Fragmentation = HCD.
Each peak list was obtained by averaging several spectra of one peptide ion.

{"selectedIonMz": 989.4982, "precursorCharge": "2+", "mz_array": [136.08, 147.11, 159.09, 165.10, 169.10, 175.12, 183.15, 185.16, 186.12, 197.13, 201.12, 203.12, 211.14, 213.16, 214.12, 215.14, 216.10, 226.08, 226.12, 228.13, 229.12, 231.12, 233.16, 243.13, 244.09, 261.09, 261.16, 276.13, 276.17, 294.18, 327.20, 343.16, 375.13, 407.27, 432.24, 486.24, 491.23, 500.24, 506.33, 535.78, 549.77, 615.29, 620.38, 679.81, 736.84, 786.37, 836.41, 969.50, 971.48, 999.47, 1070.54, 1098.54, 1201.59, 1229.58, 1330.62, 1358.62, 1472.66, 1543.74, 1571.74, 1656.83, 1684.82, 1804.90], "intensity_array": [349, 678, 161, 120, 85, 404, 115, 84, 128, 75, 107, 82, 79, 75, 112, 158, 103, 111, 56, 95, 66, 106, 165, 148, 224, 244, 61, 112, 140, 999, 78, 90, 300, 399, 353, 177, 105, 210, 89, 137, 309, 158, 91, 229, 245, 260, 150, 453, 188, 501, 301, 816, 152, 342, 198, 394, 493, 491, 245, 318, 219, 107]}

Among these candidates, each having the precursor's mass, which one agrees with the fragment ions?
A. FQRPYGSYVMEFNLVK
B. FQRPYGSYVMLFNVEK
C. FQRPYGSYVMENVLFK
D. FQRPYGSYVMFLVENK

FQRPYGSYVMENVLFK, labeled C. The b and y ion matches total 13 for A, 10 for B, 21 for C and 11 for D.

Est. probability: 98%
Fragment assignments:
- y1, 147.11
- y2, 294.18
- y3, 407.27
- y4, 506.33
- y5, 620.38
- b2, 276.13
- b3, 432.24
- b7, 836.41
- b8, 999.47
- b8²⁺, 500.24
- b9, 1098.54
- b9²⁺, 549.77
- b10, 1229.58
- b10²⁺, 615.29
- b11, 1358.62
- b11²⁺, 679.81
- b12, 1472.66
- b12²⁺, 736.84
- b13, 1571.74
- b13²⁺, 786.37
- b14, 1684.82
- y2-H2O, 276.17
- b8-H2O²⁺, 491.23
- a8, 971.48
- a9, 1070.54
- a10, 1201.59
- a11, 1330.62
- a13, 1543.74
- a14, 1656.83
- VL-CO internal, 185.16
- NV-CO internal, 186.12
- VM-CO internal, 203.12
- VL internal, 213.16
- NV internal, 214.12
- EN-CO internal, 216.10
- EN-H2O internal, 226.08
- VM internal, 231.12
- LF-CO internal, 233.16
- EN internal, 244.09
- ME internal, 261.09
- LF internal, 261.16
- NVL internal, 327.20
- ENV internal, 343.16
- MEN internal, 375.13
- imm(Y), 136.08